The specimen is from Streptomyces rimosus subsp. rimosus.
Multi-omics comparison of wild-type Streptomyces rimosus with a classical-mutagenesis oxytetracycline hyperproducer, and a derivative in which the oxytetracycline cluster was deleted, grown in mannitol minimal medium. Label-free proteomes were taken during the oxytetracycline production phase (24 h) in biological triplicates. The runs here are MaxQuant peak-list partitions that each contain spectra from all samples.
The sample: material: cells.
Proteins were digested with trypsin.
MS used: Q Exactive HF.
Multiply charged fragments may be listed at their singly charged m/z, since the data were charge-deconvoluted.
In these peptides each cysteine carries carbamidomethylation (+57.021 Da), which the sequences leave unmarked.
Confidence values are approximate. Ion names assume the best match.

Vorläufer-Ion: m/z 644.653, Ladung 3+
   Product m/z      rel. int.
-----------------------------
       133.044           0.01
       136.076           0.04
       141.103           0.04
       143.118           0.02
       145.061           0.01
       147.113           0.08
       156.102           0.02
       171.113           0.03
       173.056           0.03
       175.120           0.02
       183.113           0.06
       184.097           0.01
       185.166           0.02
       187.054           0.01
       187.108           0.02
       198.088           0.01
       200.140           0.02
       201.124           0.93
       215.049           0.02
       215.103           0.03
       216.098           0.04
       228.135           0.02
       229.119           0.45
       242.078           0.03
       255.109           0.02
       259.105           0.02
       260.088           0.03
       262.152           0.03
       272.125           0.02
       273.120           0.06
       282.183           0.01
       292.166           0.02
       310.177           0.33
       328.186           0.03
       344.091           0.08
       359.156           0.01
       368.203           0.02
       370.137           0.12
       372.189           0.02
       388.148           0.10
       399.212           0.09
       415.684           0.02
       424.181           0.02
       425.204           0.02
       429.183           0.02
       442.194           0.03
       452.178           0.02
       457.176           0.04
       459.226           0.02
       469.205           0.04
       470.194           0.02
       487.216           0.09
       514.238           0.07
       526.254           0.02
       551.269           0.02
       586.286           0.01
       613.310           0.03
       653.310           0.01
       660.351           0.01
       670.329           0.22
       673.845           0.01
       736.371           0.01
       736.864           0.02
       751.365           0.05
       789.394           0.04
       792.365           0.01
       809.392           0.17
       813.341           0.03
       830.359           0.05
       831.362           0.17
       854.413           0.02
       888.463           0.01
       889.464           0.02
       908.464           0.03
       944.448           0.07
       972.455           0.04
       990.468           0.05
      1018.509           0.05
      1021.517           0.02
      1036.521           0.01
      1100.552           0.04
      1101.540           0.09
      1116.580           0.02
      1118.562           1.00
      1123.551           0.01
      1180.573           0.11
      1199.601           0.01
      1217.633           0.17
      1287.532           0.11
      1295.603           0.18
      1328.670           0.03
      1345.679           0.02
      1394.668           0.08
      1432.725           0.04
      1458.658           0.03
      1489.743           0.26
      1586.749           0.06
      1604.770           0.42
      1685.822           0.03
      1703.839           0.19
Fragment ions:
- y1, 147.113
- y2, 310.177
- y3, 425.204
- y4, 526.254
- y6, 751.365
- y8, 1021.517
- y9, 1118.562
- y10, 1217.633
- y11, 1345.679
- y12, 1432.725
- y13, 1489.743
- y14, 1604.770
- y15, 1703.839
- b2, 229.119
- b3, 328.186
- y2-H2O, 292.166
- y9-H2O, 1100.552
- y9-NH3, 1101.540
- y9-NH3²⁺, 551.269
- y11-NH3, 1328.670
- y13-H2O²⁺, 736.371
- y13-NH3²⁺, 736.864
- y14-H2O, 1586.749
- y15-H2O, 1685.822
- a2, 201.124
- int(GS), 145.061
- int(DG), 173.056
- int(VD-CO), 187.108
- int(SQ-H2O), 198.088
- int(QV-CO), 200.140
- int(VD), 215.103
- int(SQ), 216.098
- int(QV), 228.135
- int(DGS-H2O), 242.078
- int(GSQ-H2O), 255.109
- int(DGS), 260.088
- int(VDG), 272.125
- int(GSQ), 273.120
- int(VDGS), 359.156
- int(PNR), 368.203
- int(GSQV), 372.189
- int(DGSQ), 388.148
- int(PQTD), 442.194
- immonium Y, 136.076
ID: DLVDGSQVPNRPQTDYK (confidence 99%)
Monoisotopic mass: 1930.9385 Da
Intensity explained: 65%
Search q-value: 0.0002
Observed mass: 1930.937 Da
Order taken from the database: D1-L2, N10-R11, P12-Q13